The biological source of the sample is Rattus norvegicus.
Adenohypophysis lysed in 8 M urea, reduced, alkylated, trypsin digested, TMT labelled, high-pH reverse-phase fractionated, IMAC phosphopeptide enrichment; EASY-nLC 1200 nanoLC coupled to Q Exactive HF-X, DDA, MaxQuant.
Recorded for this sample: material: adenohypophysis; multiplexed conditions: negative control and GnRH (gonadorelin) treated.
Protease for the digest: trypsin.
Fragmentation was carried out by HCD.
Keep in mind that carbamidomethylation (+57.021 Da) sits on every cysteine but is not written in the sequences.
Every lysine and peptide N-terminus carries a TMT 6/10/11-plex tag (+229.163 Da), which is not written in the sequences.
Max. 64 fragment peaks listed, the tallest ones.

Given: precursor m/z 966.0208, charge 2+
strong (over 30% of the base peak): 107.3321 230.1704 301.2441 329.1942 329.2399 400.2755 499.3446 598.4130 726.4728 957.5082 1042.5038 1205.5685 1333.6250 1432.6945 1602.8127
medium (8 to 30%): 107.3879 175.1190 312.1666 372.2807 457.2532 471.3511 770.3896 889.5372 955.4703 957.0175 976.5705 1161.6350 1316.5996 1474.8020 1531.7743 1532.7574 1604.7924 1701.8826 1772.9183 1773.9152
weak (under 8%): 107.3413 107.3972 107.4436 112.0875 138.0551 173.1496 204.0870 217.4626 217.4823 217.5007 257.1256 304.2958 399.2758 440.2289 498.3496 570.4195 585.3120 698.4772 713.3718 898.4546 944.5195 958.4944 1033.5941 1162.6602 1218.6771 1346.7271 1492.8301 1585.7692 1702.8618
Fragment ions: 175.1190 [y1 +R], 329.1942 [y3 +PG], 457.2532 [y4 +Q], 585.3120 [y5 +Q], 713.3718 [y6 +Q], 770.3896 [y7 +G], 898.4546 [y8 +Q], 955.4703 [y9 +G], 1042.5038 [y10 +S], 1205.5685 [y11 +Y], 1333.6250 [y12 +Q], 1432.6945 [y13 +V], 1531.7743 [y14 +V], 329.2399 [b1 +V], 400.2755 [b2 +A], 499.3446 [b3 +V], 598.4130 [b4 +V], 726.4728 [b5 +Q], 889.5372 [b6 +Y], 976.5705 [b7 +S], 1033.5941 [b8 +G], 1161.6350 [b9 +Q], 1218.6771 [b10 +G], 1346.7271 [b11 +Q], 1474.8020 [b12 +Q], 312.1666 [y3-NH3], 440.2289 [y4-NH3], 1316.5996 [y12-NH3], 1585.7692 [y15-NH3], 301.2441 [a1], 372.2807 [a2], 471.3511 [a3], 570.4195 [a4], 698.4772 [a5], 957.0175 [prec-H2O++], 957.5082 [prec-NH3++], 257.1256 [int QQ], 112.0875 [Imm-R-NH3], 230.1704 [intact tag]
Top hit: VAVVQYSGQGQQQPGR
Match confidence: 99%
Mods: only the fixed ones
Elemental formula: C80[13C]4H136N25[15N]O26
Calculated mass: 1930.0224 Da
Share of listed intensity explained: 78%
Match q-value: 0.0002
Precursor neutral mass: 1930.027 Da
Residues whose order the peaks leave open: P14-G15